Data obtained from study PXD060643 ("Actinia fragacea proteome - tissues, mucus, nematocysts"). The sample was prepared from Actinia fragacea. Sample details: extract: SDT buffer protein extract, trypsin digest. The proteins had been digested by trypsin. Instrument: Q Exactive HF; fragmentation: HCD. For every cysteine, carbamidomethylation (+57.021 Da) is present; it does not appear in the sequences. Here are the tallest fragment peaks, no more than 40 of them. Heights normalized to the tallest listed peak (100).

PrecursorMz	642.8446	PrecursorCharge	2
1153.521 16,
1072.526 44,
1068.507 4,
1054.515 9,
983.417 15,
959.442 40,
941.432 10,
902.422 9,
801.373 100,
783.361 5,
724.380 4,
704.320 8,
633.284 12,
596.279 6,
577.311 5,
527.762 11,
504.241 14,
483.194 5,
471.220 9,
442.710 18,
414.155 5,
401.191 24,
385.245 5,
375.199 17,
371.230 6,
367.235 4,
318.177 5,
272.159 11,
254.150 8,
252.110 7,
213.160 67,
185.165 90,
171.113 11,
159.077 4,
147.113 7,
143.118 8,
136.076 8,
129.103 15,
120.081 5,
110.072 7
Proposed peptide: LVLGTPAEEGGGGK 99%
Modified residues: none | Elemental formula: C55H93N15O20 | Monoisotopic mass: 1283.6721 Da | Precursor mass error: +2.0 ppm | Explained intensity: 85% | Protein: Peptidase M20 domain-containing protein 2 (LOC116304721, A0A6P8IWG2) | Residues: 126-139 | Observed mass: 1283.675 Da | Order taken from the database: L1-V2
Identified fragments:
1153.521 16 unassigned,
1072.526 44 y12+,
1068.507 4 unassigned,
1054.515 9 y12-H2O+,
983.417 15 unassigned,
959.442 40 y11+,
941.432 10 y11-H2O+,
902.422 9 y10+,
801.373 100 y9+,
783.361 5 y9-H2O+,
724.380 4 unassigned,
704.320 8 y8+,
633.284 12 y7+,
596.279 6 unassigned,
577.311 5 unassigned,
527.762 11 y12-H2O++,
504.241 14 y6+,
483.194 5 unassigned,
471.220 9 y11-H2O++,
442.710 18 y10-H2O++,
414.155 5 unassigned,
401.191 24 y9++,
385.245 5 unassigned,
375.199 17 y5+,
371.230 6 internal-VLGT,
367.235 4 unassigned,
318.177 5 y4+,
272.159 11 internal-LGT,
254.150 8 internal-LGT-H2O,
252.110 7 unassigned,
213.160 67 b2+,
185.165 90 a2+,
171.113 11 internal-LG,
159.077 4 internal-GT,
147.113 7 y1+,
143.118 8 internal-LG-CO,
136.076 8 unassigned,
129.103 15 y1-H2O+,
120.081 5 unassigned,
110.072 7 unassigned